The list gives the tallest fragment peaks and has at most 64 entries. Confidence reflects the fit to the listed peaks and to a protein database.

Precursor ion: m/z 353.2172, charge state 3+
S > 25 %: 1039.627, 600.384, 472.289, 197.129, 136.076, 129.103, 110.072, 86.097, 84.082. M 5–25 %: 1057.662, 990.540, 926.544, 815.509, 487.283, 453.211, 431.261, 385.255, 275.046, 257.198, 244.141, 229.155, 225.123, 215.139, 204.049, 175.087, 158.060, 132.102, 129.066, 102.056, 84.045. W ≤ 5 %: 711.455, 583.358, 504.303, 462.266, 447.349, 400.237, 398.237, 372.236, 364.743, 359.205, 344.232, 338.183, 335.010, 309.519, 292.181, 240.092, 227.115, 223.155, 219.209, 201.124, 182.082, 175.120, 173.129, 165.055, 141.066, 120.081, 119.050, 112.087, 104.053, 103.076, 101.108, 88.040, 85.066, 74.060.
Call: ELSKKSRPL
Conf.: 99%
PTMs: none | Molecular formula: C46H84N14O14 | Monoisotopic mass: 1056.6291 Da | Precursor error: +0.6 ppm | Explained intensity: 49% | Backbone bonds with an ion: 7 of 8 | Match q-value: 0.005 | Species: Homo sapiens | Neutral mass: 1056.630 Da | Order taken from the database: E1-L2
Peaks accounted for: [(132.102, "y(1)"), (229.155, "y(2)"), (385.255, "y(3)"), (472.289, "y(4)"), (600.384, "y(5)"), (364.743, "y(6)++"), (815.509, "y(7)"), (926.544, "b(8)"), (583.358, "y(5)-NH3"), (292.181, "y(5)-NH3++"), (711.455, "y(6)-NH3"), (225.123, "b(2)-H2O"), (102.056, "a(1)"), (215.139, "a(2)"), (344.232, "internal SKK"), (372.236, "internal KSR"), (431.261, "internal SKKS"), (84.045, "imm(E-H2O)"), (84.082, "imm(K-NH3)"), (86.097, "imm(L/I)"), (101.108, "imm(K)"), (112.087, "imm(R-NH3)")]

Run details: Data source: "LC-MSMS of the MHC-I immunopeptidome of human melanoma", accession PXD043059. In terms of species, the sample is from Homo sapiens. The sample: extract: MHC class I immunoprecipitated peptides. No protease step here; the peptides were measured undigested. Instrument for these spectra: orbitrap.